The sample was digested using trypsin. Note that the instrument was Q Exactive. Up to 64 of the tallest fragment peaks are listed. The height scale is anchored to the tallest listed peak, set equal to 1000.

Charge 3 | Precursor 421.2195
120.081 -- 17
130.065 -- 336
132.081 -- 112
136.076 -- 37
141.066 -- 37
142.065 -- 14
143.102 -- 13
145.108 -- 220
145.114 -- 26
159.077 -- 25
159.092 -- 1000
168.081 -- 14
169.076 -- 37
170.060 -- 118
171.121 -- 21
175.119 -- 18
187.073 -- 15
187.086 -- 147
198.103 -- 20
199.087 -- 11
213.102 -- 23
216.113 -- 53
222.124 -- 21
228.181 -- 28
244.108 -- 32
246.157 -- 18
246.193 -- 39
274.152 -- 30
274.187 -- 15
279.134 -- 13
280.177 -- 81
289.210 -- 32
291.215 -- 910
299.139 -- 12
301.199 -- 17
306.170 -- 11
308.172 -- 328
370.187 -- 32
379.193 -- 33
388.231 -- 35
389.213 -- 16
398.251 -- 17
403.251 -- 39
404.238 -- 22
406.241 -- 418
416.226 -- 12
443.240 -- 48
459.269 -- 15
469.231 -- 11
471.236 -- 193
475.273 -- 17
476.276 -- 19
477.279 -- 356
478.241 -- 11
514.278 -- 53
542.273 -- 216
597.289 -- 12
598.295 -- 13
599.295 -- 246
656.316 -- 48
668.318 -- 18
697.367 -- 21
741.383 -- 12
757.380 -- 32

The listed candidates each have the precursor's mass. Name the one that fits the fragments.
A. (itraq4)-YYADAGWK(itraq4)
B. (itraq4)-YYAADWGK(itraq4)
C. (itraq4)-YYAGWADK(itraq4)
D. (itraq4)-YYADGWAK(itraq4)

Choose C, (itraq4)-YYAGWADK(itraq4).

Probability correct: 99%
Peak identities: 291.22 (y1+), 406.24 (y2+), 477.28 (y3+), 308.17 (b1+), 471.24 (b2+), 542.27 (b3+), 599.30 (b4+), 274.19 (y1-NH3+), 388.23 (y2-H2O+), 389.21 (y2-NH3+), 459.27 (y3-H2O+), 469.23 (y7-NH3++), 280.18 (a1+), 443.24 (a2+), 514.28 (a3+), 159.08 (AD-CO internal), 187.07 (AD internal), 216.11 (GW-CO internal), 244.11 (GW internal), 136.08 (imm Y), 159.09 (imm W), 145.11 (whole tag)